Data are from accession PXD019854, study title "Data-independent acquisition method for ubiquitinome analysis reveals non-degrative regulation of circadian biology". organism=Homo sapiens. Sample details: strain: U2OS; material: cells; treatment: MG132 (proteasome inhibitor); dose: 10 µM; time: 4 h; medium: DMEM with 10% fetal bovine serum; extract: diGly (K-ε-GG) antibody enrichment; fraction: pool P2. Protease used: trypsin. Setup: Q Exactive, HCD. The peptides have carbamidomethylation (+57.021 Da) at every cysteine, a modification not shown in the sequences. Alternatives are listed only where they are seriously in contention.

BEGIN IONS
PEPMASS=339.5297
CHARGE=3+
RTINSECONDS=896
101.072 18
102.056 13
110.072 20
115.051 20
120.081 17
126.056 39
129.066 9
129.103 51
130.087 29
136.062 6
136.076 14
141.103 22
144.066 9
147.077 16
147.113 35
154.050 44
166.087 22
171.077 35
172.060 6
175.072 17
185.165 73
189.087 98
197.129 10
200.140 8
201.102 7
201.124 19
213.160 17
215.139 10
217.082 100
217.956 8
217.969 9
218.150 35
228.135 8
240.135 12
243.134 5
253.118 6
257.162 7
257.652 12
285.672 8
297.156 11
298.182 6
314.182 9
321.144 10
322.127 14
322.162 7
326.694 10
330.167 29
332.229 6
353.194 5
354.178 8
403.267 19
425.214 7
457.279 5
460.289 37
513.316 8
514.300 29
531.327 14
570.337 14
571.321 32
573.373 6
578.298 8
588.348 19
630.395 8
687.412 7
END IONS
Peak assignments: y1 at 147.113; y2 at 218.150; y3 at 460.289; y4 at 588.348; y5 at 687.412; b2 at 217.082; b3 at 330.167; y1-H2O at 129.103; y1-NH3 at 130.087; y2-H2O at 200.140; y2-NH3 at 201.124; y4-H2O at 570.337; y4-NH3 at 571.321; a2 at 189.087; imm(Q) at 101.072; imm(E) at 102.056
Candidate: SELVQK[+114.0429]AK (confident, 99%)
Mods: a diglycine remnant of ubiquitin on K6
Molecular formula: C43H77N13O15
Error: +1.0 ppm
Bonds covered: 6 of 7
Taxon: Homo sapiens
Neutral mass: 1015.567 Da
Residues the ladder does not order: S1-E2